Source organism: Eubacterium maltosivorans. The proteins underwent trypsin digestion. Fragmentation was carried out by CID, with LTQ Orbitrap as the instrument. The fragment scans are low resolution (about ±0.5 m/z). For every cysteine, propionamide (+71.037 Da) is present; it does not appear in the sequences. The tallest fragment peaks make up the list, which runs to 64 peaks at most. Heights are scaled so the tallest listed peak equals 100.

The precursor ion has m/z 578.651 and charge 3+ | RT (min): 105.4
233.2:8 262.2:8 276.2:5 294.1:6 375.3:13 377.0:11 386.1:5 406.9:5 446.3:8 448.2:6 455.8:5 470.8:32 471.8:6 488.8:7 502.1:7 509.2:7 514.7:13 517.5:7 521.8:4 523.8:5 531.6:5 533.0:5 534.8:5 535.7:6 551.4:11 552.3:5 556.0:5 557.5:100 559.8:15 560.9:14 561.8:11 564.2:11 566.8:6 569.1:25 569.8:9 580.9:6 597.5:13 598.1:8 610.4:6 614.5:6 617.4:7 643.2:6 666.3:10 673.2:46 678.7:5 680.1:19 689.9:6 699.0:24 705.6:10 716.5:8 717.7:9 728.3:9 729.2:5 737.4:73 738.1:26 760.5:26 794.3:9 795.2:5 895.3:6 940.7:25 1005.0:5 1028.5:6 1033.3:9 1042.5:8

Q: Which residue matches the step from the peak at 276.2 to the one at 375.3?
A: The residue matching the gap of 99.1 is valine (V), residue mass 99.1.

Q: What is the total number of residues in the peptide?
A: Its length is 14 residues.

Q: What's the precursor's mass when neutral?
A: The neutral mass is 1732.931 Da, from (m/z − 1.00728) × 3.

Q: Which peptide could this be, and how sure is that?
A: M[Oxidation]IEFEKPIIEIVEK (99%)

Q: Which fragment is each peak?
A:
- 737.4: y12 2+
- 673.2: y11 2+
- 470.8: y8 2+
- 940.7: y8
- 559.8: b9 2+
- 375.3: y3
- 666.3: b5
- 233.2: a2
- 446.3: b7 2+
- 617.4: y5
- 534.8: y9 2+
- 276.2: y2

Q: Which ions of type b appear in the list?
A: b5, b7 and b9.

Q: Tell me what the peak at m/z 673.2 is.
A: m/z 673.2 is y11 2+: the last 11 residues (FEKPIIEIVEK), charge 2+.

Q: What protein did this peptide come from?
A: DNA-directed RNA polymerase subunit alpha (rpoA, A0A4P9CA72), residues 1 to 14.

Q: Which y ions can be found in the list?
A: y2, y3, y5, y8, y9, y11 and y12.